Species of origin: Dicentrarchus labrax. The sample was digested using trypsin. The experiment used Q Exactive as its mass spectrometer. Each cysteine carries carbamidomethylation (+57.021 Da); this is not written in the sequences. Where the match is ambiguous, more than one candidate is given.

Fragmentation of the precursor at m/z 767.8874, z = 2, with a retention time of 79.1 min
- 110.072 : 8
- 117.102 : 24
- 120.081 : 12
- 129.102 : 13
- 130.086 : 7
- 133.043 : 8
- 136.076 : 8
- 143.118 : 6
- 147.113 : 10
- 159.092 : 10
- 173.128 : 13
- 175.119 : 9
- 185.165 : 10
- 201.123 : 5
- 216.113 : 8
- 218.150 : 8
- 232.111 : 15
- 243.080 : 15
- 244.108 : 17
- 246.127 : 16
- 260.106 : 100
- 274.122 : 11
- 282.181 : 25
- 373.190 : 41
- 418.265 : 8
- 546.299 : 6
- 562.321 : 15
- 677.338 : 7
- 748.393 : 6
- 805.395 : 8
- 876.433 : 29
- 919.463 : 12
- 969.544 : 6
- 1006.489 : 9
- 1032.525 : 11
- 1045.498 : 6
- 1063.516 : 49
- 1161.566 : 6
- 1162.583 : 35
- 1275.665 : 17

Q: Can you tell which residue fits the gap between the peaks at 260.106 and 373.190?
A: The observed gap, 113.084, agrees with the residue mass of leucine or isoleucine (L/I), 113.084.

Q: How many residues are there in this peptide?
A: Length: 15 residues.

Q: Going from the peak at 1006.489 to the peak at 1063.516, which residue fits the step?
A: The residue matching the gap of 57.027 is glycine (G), residue mass 57.021.

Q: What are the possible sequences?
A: VCIVGSGNWGSSIAK
Estimated probability: 0.99

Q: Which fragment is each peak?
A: [(147.113, "y1"), (218.150, "y2"), (418.265, "y4"), (562.321, "y6"), (748.393, "y7"), (919.463, "y9"), (1006.489, "y10"), (1063.516, "y11"), (1162.583, "y12"), (1275.665, "y13"), (260.106, "b2"), (373.190, "b3"), (129.102, "y1-18"), (130.086, "y1-17"), (201.123, "y2-17"), (1045.498, "y11-18"), (232.111, "a2"), (246.127, "internal CI-28"), (274.122, "internal CI"), (133.043, "imm C(cam)"), (159.092, "imm W")]
Probably co-isolated: GWEEGVAQMSVGQR (2+), giving y1 175.119, b2 244.108, y5 546.299, y6 677.338, y7 805.395, y8 876.433, y10 1032.525, y11 1161.566